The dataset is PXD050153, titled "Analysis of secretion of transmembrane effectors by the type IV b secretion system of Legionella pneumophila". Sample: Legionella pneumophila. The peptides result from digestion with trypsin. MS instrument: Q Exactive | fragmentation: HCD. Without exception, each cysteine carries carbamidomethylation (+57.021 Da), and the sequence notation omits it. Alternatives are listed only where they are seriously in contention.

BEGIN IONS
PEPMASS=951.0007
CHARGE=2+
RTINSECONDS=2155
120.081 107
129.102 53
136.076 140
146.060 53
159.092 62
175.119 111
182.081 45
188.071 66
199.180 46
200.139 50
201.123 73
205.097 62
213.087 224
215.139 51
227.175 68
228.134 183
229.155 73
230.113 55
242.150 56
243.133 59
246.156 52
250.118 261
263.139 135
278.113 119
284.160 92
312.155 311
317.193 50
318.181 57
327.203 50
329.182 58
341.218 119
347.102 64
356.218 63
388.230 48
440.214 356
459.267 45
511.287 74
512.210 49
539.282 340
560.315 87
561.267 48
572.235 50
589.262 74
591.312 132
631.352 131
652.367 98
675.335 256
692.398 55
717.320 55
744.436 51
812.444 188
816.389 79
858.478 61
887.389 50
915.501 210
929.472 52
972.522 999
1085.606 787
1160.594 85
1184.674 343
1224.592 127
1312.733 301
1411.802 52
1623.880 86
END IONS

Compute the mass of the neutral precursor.
That works out to 1899.987 Da: (m/z − 1.00728) × 2.

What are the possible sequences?
1) NYPDVQVIGGNIATAAAAR | 99%

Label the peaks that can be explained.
[(175.119, "y1 +R"), (246.156, "y2 +A"), (317.193, "y3 +A"), (388.230, "y4 +A"), (459.267, "y5 +A"), (560.315, "y6 +T"), (631.352, "y7 +A"), (744.436, "y8 +I"), (858.478, "y9 +N"), (915.501, "y10 +G"), (972.522, "y11 +G"), (1085.606, "y12 +I"), (1184.674, "y13 +V"), (1312.733, "y14 +Q"), (1411.802, "y15 +V"), (1623.880, "y17 +PD"), (812.444, "y17^2"), (278.113, "b2 +NY"), (589.262, "b5 +PDV"), (717.320, "b6 +Q"), (816.389, "b7 +V"), (929.472, "b8 +I"), (572.235, "b5-NH3"), (250.118, "a2"), (561.267, "a5"), (200.139, "internal VQ-CO"), (213.087, "internal PD"), (228.134, "internal VQ"), (312.155, "internal PDV"), (327.203, "internal VQV"), (341.218, "internal QVI"), (440.214, "internal PDVQ"), (539.282, "internal PDVQV"), (652.367, "internal PDVQVI"), (136.076, "imm(Y)")]

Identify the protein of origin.
Inosine-5'-monophosphate dehydrogenase (guaB, A0A2S6EYA9), residues 267 to 285.

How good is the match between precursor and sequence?
A theoretical m/z of 950.9974 puts the error at +3.5 ppm.